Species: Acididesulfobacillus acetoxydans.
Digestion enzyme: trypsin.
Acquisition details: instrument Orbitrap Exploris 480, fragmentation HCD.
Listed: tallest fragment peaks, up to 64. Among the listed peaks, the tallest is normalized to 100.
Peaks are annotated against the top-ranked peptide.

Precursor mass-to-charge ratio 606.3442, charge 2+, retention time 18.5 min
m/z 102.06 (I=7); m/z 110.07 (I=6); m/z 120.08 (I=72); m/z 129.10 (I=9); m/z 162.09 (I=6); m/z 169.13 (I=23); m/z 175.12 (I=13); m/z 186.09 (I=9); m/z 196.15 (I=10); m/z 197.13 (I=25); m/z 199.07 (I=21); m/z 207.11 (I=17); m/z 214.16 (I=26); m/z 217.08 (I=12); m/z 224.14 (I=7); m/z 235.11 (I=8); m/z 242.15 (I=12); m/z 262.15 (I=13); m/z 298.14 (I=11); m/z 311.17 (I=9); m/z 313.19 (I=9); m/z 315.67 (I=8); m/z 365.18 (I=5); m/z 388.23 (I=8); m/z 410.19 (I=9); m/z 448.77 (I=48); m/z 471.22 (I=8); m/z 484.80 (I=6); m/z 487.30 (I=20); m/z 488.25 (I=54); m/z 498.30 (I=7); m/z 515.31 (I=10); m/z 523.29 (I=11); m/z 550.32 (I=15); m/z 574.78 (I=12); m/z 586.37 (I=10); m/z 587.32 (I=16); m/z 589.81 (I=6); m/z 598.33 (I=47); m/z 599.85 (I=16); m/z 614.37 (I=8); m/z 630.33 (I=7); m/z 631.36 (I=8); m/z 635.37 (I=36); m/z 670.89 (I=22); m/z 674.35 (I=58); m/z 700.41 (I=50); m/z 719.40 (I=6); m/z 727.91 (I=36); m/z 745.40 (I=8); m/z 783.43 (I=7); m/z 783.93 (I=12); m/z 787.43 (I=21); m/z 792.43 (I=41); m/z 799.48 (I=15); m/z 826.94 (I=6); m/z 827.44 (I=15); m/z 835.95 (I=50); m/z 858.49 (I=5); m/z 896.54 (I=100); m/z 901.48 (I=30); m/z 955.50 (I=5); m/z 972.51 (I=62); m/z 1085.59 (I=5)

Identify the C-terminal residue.
R = arginine.

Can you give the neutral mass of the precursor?
1210.674 Da, i.e. (m/z − 1.00728) × 2.

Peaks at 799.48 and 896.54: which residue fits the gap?
A difference of 97.06 is observed; it matches proline (P), residue mass 97.05.

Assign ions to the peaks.
y1 175.12, y3 388.23, y4 487.30, y5 586.37, y6 700.41, y7 799.48, y8 896.54, y8^2 448.77, y9^2 498.30, b2-H2O 199.07, b3-H2O 298.14, a1 102.06, internal-PVN 311.17

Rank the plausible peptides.
  ESVPVNVVVNR	99%
Likely interfering peptide: QLANLSVPESR, 2+, precursor 607.33. Ions: b2 242.15, y2 262.15, b3 313.19, y4 488.25, y5 587.32, y6 674.35, y7 787.43, y8 901.48, y9 972.51, y10 1085.59